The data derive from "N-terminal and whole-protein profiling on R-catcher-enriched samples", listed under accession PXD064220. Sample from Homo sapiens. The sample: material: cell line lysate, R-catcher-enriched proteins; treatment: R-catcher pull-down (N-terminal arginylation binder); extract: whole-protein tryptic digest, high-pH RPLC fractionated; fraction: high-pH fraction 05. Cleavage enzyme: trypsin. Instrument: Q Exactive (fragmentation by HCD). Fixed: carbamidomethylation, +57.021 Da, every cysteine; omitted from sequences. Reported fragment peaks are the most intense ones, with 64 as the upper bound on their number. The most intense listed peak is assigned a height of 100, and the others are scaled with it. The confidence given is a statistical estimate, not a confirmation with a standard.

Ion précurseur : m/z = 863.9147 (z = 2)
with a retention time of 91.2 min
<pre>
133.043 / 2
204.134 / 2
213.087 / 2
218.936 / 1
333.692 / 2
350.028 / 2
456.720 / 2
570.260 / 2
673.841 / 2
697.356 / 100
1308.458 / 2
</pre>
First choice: not identified